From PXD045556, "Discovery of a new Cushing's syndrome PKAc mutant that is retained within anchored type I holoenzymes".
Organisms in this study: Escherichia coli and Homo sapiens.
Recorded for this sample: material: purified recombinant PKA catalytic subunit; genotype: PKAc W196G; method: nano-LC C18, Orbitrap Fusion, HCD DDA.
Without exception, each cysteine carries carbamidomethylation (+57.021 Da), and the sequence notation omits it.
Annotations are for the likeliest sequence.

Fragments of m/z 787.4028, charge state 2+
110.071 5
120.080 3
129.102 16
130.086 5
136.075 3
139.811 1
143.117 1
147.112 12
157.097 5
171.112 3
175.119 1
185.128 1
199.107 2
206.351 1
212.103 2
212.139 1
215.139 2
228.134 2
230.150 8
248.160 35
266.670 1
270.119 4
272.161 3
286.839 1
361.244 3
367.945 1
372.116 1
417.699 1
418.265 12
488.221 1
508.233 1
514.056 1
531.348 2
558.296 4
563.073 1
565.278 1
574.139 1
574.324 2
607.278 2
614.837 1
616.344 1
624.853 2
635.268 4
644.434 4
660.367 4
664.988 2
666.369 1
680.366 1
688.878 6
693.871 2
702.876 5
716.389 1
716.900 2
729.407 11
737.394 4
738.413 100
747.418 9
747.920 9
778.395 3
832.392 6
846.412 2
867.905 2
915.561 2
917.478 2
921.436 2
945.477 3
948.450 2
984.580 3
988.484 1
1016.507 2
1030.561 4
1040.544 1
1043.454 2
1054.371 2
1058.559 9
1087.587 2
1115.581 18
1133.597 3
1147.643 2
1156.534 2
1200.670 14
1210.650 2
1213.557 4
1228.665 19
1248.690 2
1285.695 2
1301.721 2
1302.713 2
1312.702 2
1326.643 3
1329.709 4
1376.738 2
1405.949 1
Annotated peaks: 147.112 -> y1; 248.160 -> y2; 361.244 -> y3; 418.265 -> y4; 531.348 -> y5; 644.434 -> y6; 915.561 -> y8; 157.097 -> b2; 228.134 -> b3; 1043.454 -> b9; 1156.534 -> b10; 1213.557 -> b11; 607.278 -> b11 2+; 1326.643 -> b12; 130.086 -> y1-NH3; 230.150 -> y2-H2O; 984.580 -> y9-H3PO4; 1147.643 -> y10-H3PO4; 574.324 -> y10-H3PO4 2+; 1248.690 -> y11-H3PO4; 624.853 -> y11-H3PO4 2+; 660.367 -> y12-H3PO4 2+; 1376.738 -> y13-H3PO4; 688.878 -> y13-H3PO4 2+; 832.392 -> b8-H3PO4; 945.477 -> b9-H3PO4; 1058.559 -> b10-H3PO4; 1115.581 -> b11-H3PO4; 558.296 -> b11-H3PO4 2+; 1228.665 -> b12-H3PO4; 614.837 -> b12-H3PO4 2+; 1329.709 -> b13-H3PO4; 129.102 -> a2; 738.413 -> parent-H3PO4 2+; 778.395 -> parent-H2O 2+; 143.117 -> int(LG-CO); 171.112 -> int(LG); 215.139 -> int(IT); 272.161 -> int(GIT); 136.075 -> immonium Y
Suggested sequence: VGATYS(ph)RDLLGITK (0.98)
Modified residues: phosphorylation on S6; Theoretical neutral mass: 1572.7913 Da; Error: -0.1 ppm; Intensity explained: 70%; Cleavages seen: 9 of 13; Observed mass: 1572.791 Da